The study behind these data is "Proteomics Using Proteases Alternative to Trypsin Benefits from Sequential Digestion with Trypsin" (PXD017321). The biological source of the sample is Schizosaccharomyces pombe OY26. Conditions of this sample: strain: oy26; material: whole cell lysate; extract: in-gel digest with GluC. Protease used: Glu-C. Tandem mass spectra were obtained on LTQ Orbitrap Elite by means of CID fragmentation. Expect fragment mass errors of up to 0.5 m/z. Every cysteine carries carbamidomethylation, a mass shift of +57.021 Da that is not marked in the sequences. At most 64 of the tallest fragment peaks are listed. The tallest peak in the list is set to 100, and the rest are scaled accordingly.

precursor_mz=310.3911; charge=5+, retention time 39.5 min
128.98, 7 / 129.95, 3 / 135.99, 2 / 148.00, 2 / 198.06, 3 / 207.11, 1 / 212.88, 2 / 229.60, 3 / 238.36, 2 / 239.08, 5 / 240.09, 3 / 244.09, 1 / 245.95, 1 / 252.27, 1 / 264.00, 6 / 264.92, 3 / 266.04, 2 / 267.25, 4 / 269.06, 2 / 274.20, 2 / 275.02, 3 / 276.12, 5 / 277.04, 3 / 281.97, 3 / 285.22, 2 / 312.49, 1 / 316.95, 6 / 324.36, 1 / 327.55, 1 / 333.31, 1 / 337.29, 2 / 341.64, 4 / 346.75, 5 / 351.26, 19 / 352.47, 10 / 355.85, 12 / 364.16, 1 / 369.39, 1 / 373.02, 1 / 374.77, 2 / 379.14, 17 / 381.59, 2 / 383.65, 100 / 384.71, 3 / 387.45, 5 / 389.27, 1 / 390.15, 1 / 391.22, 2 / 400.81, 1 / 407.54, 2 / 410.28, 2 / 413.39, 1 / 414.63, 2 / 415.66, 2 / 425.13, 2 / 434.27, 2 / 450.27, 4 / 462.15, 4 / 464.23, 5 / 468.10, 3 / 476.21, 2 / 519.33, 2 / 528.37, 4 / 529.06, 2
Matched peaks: 276.12 y2; 148.00 y1; 476.21 y4
Top candidate: QGVRKIYVKSIKE
Conf.: confident, 99%
Mods: none; Elemental formula: C70H122N20O19; Calculated monoisotopic mass: 1546.9195 Da; Mass error: -0.3 ppm; Intensity explained: 3%; Bond coverage: 3 of 12; Protein: Ribonucleoside-diphosphate reductase small chain (suc22, P36603); Taxon: Schizosaccharomyces pombe; Observed mass: 1546.919 Da; Order not fixed by the main ion series: Q1-K9, S10-I11